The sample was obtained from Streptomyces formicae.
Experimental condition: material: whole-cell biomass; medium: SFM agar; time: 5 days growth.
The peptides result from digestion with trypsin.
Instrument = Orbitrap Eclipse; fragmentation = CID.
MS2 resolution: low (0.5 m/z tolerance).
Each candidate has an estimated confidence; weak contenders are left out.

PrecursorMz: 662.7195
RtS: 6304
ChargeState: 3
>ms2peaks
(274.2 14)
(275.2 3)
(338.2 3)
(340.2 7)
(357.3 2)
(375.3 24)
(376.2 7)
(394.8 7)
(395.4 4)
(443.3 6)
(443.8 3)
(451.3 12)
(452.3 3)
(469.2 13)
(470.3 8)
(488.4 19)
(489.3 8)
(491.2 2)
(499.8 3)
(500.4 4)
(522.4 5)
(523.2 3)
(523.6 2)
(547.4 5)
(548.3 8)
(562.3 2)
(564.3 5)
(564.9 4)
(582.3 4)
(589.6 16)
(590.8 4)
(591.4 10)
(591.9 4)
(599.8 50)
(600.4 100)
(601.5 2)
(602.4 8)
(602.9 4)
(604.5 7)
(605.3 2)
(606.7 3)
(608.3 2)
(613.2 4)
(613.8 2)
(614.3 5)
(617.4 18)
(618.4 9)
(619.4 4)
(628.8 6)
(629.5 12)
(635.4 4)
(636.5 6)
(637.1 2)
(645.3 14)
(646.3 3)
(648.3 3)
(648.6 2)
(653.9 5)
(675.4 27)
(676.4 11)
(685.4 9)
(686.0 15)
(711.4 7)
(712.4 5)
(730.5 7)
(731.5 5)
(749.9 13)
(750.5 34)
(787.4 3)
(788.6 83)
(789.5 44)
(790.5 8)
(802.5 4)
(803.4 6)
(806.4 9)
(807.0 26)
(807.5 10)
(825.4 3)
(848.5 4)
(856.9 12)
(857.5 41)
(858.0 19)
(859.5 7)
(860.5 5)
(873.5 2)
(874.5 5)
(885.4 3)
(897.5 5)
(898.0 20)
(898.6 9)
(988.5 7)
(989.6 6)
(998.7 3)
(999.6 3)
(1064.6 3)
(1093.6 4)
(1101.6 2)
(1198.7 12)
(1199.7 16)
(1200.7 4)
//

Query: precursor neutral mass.
1985.137 Da, calculated as (m/z − 1.00728) × 3.

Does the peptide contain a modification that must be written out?
Yes, it has a TMTpro tag on the N-terminus.

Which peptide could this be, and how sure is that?
(+304.21)-ADLALPIEELELTVR (prob. 99%)

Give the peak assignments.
[(274.2, "y2"), (375.3, "y3"), (488.4, "y4"), (617.4, "y5"), (730.5, "y6"), (859.5, "y7"), (988.5, "y8"), (1101.6, "y9"), (1198.7, "y10"), (599.8, "y10^2+"), (491.2, "b2"), (604.5, "b3"), (675.4, "b4"), (788.6, "b5"), (998.7, "b7"), (685.4, "b10^2+"), (749.9, "b11^2+"), (857.5, "b13^2+"), (357.3, "y3-H2O"), (806.4, "b12^2+ or y14^2+"), (489.3, "y4 13C"), (605.3, "b3 13C"), (618.4, "y5 13C"), (676.4, "b4 13C"), (789.5, "b5 13C"), (860.5, "y7 13C"), (989.6, "y8 13C")]

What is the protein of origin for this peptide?
DNA-directed RNA polymerase subunit alpha (rpoA, A0A291QDG2), residues 245 to 259.

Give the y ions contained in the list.
y2, y3, y4, y5, y6, y7, y8, y9 and y10.